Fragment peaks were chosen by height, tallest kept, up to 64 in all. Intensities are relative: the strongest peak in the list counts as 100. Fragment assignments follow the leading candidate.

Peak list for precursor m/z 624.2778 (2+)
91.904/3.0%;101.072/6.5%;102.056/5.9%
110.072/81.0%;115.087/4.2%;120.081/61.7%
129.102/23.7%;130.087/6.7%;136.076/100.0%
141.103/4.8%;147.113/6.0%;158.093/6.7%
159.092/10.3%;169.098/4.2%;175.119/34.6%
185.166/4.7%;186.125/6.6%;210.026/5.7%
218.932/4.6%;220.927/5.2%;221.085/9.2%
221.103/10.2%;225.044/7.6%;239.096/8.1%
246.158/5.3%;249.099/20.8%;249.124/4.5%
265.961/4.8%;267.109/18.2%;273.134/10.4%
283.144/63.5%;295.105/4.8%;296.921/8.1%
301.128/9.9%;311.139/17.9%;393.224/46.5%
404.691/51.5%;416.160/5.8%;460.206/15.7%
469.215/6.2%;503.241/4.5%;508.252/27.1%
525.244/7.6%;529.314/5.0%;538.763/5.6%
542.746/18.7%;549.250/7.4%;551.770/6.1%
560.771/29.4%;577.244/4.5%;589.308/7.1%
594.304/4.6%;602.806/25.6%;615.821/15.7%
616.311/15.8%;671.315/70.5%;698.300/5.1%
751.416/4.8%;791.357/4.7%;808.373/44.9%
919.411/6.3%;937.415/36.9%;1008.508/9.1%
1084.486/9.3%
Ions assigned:
- imm E, 102.056
- imm H, 110.072
- imm F, 120.081
- imm Y, 136.076
- y1-17, 158.093
- y1, 175.119
- y2, 246.158
- int(EH-18), 249.099
- int(EH), 267.109
- int(HY-28), 273.134
- a2, 283.144
- int(HY), 301.128
- b2, 311.139
- y3, 393.224
- y6^2, 404.691
- int(HYD), 416.160
- y7-18^2, 460.206
- y7^2, 469.215
- y4, 508.252
- y8^2, 542.746
- a4, 549.250
- b4, 577.244
- y5, 671.315
- y6, 808.373
- y7-18, 919.411
- y7, 937.415
- y8, 1084.486
Putative peptide: YFEHYDFAR
Confidence in the match: 99%
Alternative assignments: none
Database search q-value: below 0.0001; Neutral mass: 1246.541 Da; Order not shown by the fragments: none

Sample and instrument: The digest was prepared with trypsin. Mass spectrometer Q Exactive HF, fragmentation HCD.